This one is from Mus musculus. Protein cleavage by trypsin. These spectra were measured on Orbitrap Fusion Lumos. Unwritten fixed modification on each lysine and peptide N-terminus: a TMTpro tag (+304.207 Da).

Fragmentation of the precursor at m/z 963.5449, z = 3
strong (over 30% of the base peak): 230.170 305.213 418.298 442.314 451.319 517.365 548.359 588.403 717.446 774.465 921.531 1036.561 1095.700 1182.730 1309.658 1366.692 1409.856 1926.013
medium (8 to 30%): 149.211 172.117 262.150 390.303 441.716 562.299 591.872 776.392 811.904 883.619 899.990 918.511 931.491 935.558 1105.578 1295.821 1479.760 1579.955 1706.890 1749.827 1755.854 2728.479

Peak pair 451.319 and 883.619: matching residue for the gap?
The step is 432.300; lysine (K) with a TMTpro tag has residue mass 432.302 and matches it.

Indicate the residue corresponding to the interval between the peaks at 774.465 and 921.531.
Gap of 147.066 observed, consistent with residue mass 147.068 for phenylalanine (F).

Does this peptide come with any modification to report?
Yes. Mods: deamidation on N10.

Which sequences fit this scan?
  LVAEGFDSAN(+0.98)GINISPDKK (near certain, 98%)

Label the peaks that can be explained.
- cleaved tag, 305.213
- a(1), 390.303
- b(1), 418.298
- y(2)²⁺, 442.314
- y(1), 451.319
- b(2), 517.365
- y(4)²⁺, 548.359
- b(3), 588.403
- y(5)²⁺, 591.872
- b(4), 717.446
- b(5), 774.465
- y(2), 883.619
- y(12)-NH3²⁺, 918.511
- b(6), 921.531
- b(7), 1036.561
- y(4), 1095.700
- b(8)-H2O, 1105.578
- y(5), 1182.730
- y(6), 1295.821
- b(10), 1309.658
- y(7), 1409.856
- b(12), 1479.760
- y(9), 1579.955
- b(14), 1706.890

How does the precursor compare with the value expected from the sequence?
Error in ppm: +0.6 (calculated m/z 963.5444).

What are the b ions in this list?
b1, b2, b3, b4, b5, b6, b7, b10, b12 and b14.